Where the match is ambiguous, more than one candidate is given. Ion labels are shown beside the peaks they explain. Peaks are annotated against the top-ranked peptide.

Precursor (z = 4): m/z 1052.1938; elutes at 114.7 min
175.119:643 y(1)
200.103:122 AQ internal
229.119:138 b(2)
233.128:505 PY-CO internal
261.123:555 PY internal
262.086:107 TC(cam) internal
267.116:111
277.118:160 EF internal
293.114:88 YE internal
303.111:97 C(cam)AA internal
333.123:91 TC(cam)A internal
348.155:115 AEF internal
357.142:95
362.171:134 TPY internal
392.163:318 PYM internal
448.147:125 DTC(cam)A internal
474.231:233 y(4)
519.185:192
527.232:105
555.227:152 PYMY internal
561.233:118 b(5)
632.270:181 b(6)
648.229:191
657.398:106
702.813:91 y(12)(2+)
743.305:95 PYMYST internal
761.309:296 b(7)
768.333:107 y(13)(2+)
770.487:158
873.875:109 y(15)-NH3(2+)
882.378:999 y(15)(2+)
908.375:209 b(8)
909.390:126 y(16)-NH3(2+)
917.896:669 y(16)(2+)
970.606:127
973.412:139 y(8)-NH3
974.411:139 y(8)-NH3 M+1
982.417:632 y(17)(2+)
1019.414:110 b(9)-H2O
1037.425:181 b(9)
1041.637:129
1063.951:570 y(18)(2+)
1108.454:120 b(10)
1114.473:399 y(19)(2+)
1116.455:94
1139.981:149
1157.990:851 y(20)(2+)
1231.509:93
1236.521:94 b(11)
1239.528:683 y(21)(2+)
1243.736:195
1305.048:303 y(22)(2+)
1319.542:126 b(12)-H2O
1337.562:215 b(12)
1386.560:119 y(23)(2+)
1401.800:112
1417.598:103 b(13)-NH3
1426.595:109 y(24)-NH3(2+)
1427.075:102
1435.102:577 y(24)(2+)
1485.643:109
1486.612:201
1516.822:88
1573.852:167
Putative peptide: IDTC(cam)AAEFEAQTPYMYSTYEAPMMGEVEC(cam)EARPSDR (high, 99%)
Modified residues: carbamidomethylation on C4 and carbamidomethylation on C29 | Error: -0.2 ppm | Cleavages seen: 22 of 35 | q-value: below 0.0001 | From protein: Carbamoyl phosphate synthase large chain (carB, Q5LUX9)

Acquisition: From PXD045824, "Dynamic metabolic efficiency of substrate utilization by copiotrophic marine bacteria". Species listed for the study: Alteromonas macleodii and Ruegeria pomeroyi DSS-3. Proteins were digested with trypsin. Spectra from Orbitrap Fusion.